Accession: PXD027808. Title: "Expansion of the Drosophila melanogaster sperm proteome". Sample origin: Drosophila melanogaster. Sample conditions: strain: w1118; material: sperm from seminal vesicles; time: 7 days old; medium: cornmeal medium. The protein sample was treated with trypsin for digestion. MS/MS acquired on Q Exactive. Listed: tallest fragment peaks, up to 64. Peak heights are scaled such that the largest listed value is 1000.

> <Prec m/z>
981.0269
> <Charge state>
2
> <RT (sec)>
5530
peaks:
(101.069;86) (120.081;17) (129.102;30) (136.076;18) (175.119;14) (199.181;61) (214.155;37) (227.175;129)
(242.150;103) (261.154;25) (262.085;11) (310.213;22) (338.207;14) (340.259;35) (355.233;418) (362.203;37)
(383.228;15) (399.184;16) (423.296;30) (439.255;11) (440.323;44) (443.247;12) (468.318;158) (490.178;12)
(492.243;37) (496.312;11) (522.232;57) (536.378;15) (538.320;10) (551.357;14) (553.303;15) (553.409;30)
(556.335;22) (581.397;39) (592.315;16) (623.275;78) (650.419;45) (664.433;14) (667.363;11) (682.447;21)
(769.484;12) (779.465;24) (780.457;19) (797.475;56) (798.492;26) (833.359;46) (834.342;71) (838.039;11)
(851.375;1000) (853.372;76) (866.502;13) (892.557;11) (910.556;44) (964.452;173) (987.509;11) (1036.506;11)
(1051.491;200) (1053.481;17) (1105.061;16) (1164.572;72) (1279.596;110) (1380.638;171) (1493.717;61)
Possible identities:
1. ILQLLTDLSIPMTC[+57.0215]TNK (99%)
Calculated mass: 1960.0373 Da | Matched intensity: 86% | Backbone bonds with an ion: 13 of 16 | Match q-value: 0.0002 | Source protein: MIP05510p (CG12973, Q9VP43) | Precursor neutral mass: 1960.039 Da
Assigned peaks: y2 (261.154); y3 (362.203); y4 (522.232); y5 (623.275); y7 (851.375); y8 (964.452); y9 (1051.491); y10 (1164.572); y11 (1279.596); y12 (1380.638); y13 (1493.717); b2 (227.175); b3 (355.233); b4 (468.318); b5 (581.397); b6 (682.447); b7 (797.475); b8 (910.556); y1-H2O (129.102); y7-H2O (833.359); y7-NH3 (834.342); b3-NH3 (338.207); b6-H2O (664.433); b7-H2O (779.465); b7-NH3 (780.457); b8-H2O (892.557); a2 (199.181); a4 (440.323); a5 (553.409); a7 (769.484); internal-LQ-CO (214.155); internal-LQ (242.150); internal-TC[+57.0215] (262.085); internal-LLTD (443.247); internal-PMTC[+57.0215] (490.178); immonium Q (101.069)